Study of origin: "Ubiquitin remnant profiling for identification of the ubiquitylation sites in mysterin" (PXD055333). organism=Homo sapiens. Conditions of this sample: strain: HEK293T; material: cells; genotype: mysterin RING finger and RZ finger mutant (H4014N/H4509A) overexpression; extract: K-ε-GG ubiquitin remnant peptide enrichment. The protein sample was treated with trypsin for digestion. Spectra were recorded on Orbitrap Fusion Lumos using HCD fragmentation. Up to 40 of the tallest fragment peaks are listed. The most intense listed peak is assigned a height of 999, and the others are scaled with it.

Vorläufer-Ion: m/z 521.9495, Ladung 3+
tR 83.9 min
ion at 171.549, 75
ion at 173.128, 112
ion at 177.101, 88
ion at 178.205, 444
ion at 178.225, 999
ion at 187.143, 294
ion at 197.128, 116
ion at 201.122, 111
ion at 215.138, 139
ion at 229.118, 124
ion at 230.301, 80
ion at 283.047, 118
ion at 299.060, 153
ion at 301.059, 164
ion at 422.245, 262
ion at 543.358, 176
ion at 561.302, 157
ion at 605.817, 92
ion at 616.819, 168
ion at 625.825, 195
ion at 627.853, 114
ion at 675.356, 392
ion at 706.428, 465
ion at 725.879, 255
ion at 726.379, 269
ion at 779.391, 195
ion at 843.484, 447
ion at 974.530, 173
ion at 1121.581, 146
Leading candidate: LTVEFMHYIIAAR (confident, 99%)
Theoretical neutral mass: 1562.8279 Da
Precursor mass error: -0.8 ppm
Intensity explained: 61%
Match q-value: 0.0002
Taxon: Homo sapiens
Neutral mass: 1562.827 Da
Residues whose order the peaks leave open: I9-R13
Assignments:
ion at 171.549, 75 "n/a"
ion at 173.128, 112 "internal-TV-CO"
ion at 177.101, 88 "n/a"
ion at 178.205, 444 "n/a"
ion at 178.225, 999 "n/a"
ion at 187.143, 294 "a2"
ion at 197.128, 116 "b2-H2O"
ion at 201.122, 111 "internal-TV"
ion at 215.138, 139 "b2"
ion at 229.118, 124 "internal-VE"
ion at 230.301, 80 "n/a"
ion at 283.047, 118 "n/a"
ion at 299.060, 153 "n/a"
ion at 301.059, 164 "n/a"
ion at 422.245, 262 "y7²⁺"
ion at 543.358, 176 "y5"
ion at 561.302, 157 "y9²⁺"
ion at 605.817, 92 "n/a"
ion at 616.819, 168 "y10-H2O²⁺"
ion at 625.825, 195 "y10²⁺"
ion at 627.853, 114 "n/a"
ion at 675.356, 392 "y11²⁺"
ion at 706.428, 465 "y6"
ion at 725.879, 255 "y12²⁺"
ion at 726.379, 269 "y12²⁺+i"
ion at 779.391, 195 "n/a"
ion at 843.484, 447 "y7"
ion at 974.530, 173 "y8"
ion at 1121.581, 146 "y9"